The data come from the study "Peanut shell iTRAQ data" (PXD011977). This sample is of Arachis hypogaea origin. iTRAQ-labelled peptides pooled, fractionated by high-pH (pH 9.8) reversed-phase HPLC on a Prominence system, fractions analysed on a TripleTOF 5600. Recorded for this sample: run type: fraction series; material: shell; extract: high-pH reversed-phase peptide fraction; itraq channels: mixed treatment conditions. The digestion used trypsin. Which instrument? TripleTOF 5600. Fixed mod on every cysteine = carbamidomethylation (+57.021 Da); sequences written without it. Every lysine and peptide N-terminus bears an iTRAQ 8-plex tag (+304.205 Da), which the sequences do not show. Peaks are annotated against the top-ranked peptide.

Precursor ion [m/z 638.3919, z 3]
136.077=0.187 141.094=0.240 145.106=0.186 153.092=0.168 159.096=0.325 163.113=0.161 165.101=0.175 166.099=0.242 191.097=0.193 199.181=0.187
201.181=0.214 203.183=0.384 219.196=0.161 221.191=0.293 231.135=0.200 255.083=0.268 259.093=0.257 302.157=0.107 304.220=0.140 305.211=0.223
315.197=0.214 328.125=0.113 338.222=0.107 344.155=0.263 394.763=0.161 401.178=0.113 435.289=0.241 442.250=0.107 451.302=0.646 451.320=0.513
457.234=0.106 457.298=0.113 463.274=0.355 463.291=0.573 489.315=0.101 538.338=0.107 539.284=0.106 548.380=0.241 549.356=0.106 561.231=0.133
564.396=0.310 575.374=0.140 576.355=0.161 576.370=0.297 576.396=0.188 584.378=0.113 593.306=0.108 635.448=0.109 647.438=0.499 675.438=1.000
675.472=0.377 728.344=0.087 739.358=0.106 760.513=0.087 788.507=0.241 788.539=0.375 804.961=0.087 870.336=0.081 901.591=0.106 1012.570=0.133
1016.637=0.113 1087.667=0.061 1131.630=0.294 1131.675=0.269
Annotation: none
Likeliest peptide: unassigned
Observed mass: 1912.154 Da